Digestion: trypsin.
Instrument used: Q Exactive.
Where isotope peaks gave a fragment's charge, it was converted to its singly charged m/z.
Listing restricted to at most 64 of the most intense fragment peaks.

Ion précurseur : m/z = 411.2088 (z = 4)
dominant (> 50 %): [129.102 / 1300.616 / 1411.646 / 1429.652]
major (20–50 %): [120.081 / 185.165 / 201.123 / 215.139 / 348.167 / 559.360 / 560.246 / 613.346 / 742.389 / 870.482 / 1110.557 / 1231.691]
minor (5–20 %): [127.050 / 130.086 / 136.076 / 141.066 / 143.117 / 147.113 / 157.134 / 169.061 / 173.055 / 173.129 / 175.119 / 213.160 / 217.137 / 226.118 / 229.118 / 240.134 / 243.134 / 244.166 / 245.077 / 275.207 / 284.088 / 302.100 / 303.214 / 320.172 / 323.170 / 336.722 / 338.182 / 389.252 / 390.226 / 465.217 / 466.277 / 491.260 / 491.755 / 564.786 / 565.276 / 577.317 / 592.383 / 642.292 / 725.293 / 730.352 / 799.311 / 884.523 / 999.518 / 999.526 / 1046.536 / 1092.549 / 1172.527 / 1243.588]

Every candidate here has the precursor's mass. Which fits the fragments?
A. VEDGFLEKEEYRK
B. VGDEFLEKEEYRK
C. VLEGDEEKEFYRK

(C)
Matched b and y ions stand at 5 for A, 4 for B and 12 for C.

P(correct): 0.99
Annotation:
- y10, 1300.616
- y11-H2O, 1411.646
- y1-H2O, 129.102
- y11, 1429.652
- a2, 185.165
- y8-H2O, 1110.557
- y5, 742.389
- y4, 613.346
- imm(F), 120.081
- internal LE-CO, 215.139
- y6, 870.482
- y3, 466.277
- y1, 147.113
- y9, 1243.588
- y8++, 564.786
- y1-NH3, 130.086
- y7, 999.526
- imm(Y), 136.076
- y10-NH3++, 642.292
- y7-H2O++, 491.260
- internal DE, 245.077
- y2, 303.214
- b2, 213.160
- y7-NH3++, 491.755
- internal YR, 320.172
- internal EGD-H2O, 284.088
- internal LE, 243.134
- internal GD, 173.055
- internal EGD, 302.100